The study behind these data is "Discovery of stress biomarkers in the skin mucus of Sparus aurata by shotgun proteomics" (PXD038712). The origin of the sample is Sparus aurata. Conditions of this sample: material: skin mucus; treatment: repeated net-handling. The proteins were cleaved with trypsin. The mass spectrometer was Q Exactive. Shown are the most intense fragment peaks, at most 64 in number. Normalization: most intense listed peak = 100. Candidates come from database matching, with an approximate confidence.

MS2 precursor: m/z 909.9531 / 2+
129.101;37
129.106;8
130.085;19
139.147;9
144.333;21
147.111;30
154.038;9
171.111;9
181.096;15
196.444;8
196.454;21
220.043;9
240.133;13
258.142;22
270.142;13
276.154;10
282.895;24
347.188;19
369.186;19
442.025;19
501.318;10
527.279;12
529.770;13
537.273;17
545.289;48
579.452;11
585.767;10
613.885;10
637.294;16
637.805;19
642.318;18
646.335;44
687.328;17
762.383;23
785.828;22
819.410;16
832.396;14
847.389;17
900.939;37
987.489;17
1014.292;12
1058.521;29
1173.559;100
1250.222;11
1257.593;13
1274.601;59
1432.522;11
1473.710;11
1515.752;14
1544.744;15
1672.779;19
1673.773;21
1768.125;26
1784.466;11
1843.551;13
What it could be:
* [Gln->pyro-Glu]-QTRPAPQGPAADTPTAEK - very high
Elemental formula: C77H123N23O28
Calculated mass: 1817.8908 Da
Precursor error: +0.5 ppm
Explained intensity: 63%
Bond coverage: 11 of 17
Protein: Zinc finger CCCH-type containing 11A (zc3h11a, A0A671UBU3)
Ion assignments: y1-H2O 129.10 | y1-NH3 130.09 | y1 147.11 | int. PAA 240.13 | y2-H2O 258.14 | int. PTA 270.14 | y2 276.15 | y3 347.19 | b3 369.19 | y5-H2O 527.28 | b11^2 529.77 | b5 537.27 | y5 545.29 | b13^2 637.81 | y6 646.34 | b7 762.38 | b8 819.41 | y8 832.40 | parent-H2O^2 900.94 | b10 987.49 | b11 1058.52 | b12 1173.56 | b13-NH3 1257.59 | b13 1274.60 | b17 1672.78 | b17+i 1673.77